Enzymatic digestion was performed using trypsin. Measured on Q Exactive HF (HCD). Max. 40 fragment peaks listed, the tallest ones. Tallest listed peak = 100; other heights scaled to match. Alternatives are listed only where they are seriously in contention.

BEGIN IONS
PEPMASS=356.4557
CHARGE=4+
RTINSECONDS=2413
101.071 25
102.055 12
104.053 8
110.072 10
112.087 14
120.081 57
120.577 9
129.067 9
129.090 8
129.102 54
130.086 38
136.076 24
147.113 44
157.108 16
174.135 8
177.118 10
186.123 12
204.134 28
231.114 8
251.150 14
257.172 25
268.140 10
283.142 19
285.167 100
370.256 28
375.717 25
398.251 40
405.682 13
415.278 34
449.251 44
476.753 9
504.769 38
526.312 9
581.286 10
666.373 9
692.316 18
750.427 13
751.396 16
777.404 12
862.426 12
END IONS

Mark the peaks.
101.071 is Imm-Q | 112.087 is Imm-R-NH3 | 120.081 is Imm-F | 129.102 is y(1)-H2O | 130.086 is y(1)-NH3 | 136.076 is Imm-Y | 147.113 is y(1) | 186.123 is y(2)-H2O | 204.134 is y(2) | 257.172 is a(2) | 268.140 is b(2)-NH3 | 285.167 is b(2) | 370.256 is a(3) | 375.717 is y(6)(2+) | 398.251 is b(3) | 449.251 is y(7)(2+) | 504.769 is y(8)-NH3(2+) | 526.312 is b(4) | 581.286 is internal FYRN | 750.427 is y(6)

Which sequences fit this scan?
{"RQLQFYRNLGK": 0.99}

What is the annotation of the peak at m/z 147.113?
The m/z 147.113 peak is y(1), meaning the last residue (K), charge 1+.

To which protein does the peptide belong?
Voltage-gated potassium channel subunit beta-2 (Kcnab2, P62482), residues 34 to 44.

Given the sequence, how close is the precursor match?
Taking 356.4546 as the calculated m/z, the error equals +3.2 ppm.